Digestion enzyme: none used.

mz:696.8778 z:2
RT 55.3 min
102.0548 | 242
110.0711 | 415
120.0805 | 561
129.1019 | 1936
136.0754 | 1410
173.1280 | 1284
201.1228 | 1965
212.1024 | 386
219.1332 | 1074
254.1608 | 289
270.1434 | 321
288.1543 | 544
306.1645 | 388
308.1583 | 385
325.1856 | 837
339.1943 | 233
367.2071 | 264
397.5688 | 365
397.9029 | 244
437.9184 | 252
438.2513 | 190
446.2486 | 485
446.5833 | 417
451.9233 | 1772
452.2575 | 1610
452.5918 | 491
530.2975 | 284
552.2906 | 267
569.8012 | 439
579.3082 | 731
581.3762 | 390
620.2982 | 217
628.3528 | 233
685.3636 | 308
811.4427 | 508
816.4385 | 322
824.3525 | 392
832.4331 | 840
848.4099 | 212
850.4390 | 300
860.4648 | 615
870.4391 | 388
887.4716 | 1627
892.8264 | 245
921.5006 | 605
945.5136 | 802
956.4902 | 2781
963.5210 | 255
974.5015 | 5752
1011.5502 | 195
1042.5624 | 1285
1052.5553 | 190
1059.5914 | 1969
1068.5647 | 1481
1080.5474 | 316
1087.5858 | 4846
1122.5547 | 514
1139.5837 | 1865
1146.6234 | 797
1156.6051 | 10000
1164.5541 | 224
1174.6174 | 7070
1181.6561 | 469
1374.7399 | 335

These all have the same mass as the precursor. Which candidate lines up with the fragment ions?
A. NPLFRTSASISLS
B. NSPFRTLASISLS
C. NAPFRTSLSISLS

NPLFRTSASISLS (A). The counts of b and y ions that match are 13 for A, 7 for B and 6 for C.

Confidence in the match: confident
Matched peaks:
imm. F 120.0805
y2-H2O 201.1228
b2 212.1024
y2 219.1332
y3-H2O 288.1543
y3 306.1645
b3-NH3 308.1583
b3 325.1856
b5 628.3528
b7 816.4385
b8-NH3 870.4391
b8 887.4716
y9 921.5006
b9-H2O 956.4902
b9 974.5015
a10 1059.5914
y10 1068.5647
b10 1087.5858
a11 1146.6234
b11-H2O 1156.6051
b11 1174.6174
y11 1181.6561